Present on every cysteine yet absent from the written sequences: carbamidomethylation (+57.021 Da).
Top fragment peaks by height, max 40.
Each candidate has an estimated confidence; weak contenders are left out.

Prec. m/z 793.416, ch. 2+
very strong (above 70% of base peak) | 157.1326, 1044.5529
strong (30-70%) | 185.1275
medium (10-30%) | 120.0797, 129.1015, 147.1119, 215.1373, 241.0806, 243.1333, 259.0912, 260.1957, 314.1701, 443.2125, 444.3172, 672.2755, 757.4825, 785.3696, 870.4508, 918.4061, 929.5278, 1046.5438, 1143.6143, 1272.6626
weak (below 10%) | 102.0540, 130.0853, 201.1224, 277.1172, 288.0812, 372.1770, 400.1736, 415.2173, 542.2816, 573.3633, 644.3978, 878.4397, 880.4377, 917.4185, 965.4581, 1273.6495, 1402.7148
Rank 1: ALEEVN[+0.9840]GDLAEAILK, probability 0.99
PTMs: deamidation on N6; Chemical formula: C69H116N16O26; Calculated mass: 1584.8247 Da; Bond coverage: 11 of 14; Protein: Nascent polypeptide-associated complex protein (nac, Q6M0I0); Residues: 109-123; Protein's organism: Methanococcus maripaludis
Identified fragments: 102.0540 imm E, 129.1015 y1-H2O, 130.0853 y1-NH3, 147.1119 y1, 157.1326 a2, 185.1275 b2, 215.1373 int LE-CO, 241.0806 int EE-H2O, 243.1333 int LE, 259.0912 int EE, 260.1957 y2, 288.0812 int N[+0.9840]GD, 314.1701 b3, 372.1770 int LEE, 415.2173 a4, 443.2125 b4, 444.3172 y4, 542.2816 b5, 573.3633 y5, 644.3978 y6, 757.4825 y7, 929.5278 y9, 1044.5529 y10, 1143.6143 y11, 1272.6626 y12

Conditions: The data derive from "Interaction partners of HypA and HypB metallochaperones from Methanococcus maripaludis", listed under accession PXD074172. The sample material stems from Methanococcus maripaludis. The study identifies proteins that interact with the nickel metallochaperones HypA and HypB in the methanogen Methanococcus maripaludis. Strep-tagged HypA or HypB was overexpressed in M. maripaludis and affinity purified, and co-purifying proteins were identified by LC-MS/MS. Strep-tagged bait proteins purified on Strep-Tactin resin; bait-containing fractions combined and processed (some as gel bands); LC-MS/MS on Orbitrap Fusion Lumos. Experimental condition: material: Strep-Tactin affinity-purified protein complexes. Digest: trypsin. Analysis was carried out on Orbitrap Fusion Lumos.